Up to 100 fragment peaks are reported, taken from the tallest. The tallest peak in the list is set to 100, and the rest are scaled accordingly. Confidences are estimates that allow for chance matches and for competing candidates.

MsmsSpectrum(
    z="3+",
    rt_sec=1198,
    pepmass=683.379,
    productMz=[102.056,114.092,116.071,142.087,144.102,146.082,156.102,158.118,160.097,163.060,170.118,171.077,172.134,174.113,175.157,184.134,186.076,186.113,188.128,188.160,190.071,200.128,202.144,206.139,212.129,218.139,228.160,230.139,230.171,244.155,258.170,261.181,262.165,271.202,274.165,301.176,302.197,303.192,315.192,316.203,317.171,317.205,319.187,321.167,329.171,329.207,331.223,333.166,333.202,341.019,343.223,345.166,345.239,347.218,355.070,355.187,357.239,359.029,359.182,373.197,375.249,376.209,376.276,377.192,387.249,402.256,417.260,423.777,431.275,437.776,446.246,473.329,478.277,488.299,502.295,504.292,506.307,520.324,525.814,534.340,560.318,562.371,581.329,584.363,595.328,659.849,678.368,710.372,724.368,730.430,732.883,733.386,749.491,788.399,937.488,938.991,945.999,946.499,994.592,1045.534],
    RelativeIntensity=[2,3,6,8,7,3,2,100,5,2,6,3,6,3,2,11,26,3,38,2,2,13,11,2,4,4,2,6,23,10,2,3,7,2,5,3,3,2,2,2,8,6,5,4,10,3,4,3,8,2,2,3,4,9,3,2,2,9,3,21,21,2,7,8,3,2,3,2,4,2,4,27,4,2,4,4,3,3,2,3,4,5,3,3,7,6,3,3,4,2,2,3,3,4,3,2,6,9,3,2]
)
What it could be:
#1 (+229.16)-SEK(+229.16)AEGEEEQPK(+229.16) | 90%
Mods: a TMT 6/10/11-plex tag on the N-terminus, a TMT 6/10/11-plex tag on K3 and a TMT 6/10/11-plex tag on K12; Molecular formula: C79[13C]12H149N18[15N]3O31; Explained intensity: 17%; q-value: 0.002; Precursor neutral mass: 2047.115 Da; Order not shown by the fragments: G6-E7
Fragment annotation:
473.329 y(2)
230.171 cleaved tag
376.276 y(1)
595.328 b(7)^2
317.205 b(1)
659.849 b(8)^2
788.399 b(10)^2
502.295 b(5)^2
724.368 b(9)^2
446.246 b(2)
584.363 y(3)-17
402.256 b(3)^2
437.776 b(4)^2
1045.534 y(7)
730.430 y(4)
102.056 Imm-E

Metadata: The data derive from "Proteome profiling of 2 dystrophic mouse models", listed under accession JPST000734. Organism of origin: Mus musculus. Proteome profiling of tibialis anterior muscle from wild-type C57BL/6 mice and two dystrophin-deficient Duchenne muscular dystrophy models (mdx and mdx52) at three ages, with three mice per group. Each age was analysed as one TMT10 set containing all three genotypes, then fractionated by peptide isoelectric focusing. The peptides come from proteins digested with trypsin. Instrument: Q Exactive; fragmentation: HCD.